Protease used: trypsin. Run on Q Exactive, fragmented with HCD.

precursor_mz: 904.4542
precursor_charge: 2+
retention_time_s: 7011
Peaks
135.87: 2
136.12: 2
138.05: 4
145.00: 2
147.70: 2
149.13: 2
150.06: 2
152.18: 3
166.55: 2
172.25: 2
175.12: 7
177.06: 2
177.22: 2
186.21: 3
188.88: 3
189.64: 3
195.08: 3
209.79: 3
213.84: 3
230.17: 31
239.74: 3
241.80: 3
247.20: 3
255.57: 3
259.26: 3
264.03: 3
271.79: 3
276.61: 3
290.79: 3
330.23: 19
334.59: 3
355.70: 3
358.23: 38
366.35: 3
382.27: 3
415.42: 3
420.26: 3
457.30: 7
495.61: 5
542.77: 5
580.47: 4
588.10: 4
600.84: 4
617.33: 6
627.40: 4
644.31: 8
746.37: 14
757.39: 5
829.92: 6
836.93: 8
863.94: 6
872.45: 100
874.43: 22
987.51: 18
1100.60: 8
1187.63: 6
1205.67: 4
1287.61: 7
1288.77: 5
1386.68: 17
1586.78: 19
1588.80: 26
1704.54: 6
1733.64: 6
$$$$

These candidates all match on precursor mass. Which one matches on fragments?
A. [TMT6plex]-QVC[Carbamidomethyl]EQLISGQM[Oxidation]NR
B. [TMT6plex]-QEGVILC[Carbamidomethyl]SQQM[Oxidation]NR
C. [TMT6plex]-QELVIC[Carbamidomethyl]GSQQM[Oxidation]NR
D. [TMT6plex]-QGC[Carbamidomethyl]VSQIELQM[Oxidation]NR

Result: A, [TMT6plex]-QVC[Carbamidomethyl]EQLISGQM[Oxidation]NR. Matches (b and y ions) = 9 for A, 2 for B, 2 for C and 3 for D.

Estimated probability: 99%
Explained peaks: 175.12 -> y1 | 358.23 -> b1 | 457.30 -> b2 | 617.33 -> b3 | 746.37 -> b4 | 874.43 -> b5 | 987.51 -> b6 | 1100.60 -> b7 | 1187.63 -> b8 | 644.31 -> y6-CH4SO | 757.39 -> y7-CH4SO | 1287.61 -> y11-CH4SO | 1386.68 -> y12-CH4SO | 330.23 -> a1 | 872.45 -> prec-CH4SO^2 | 230.17 -> intact tag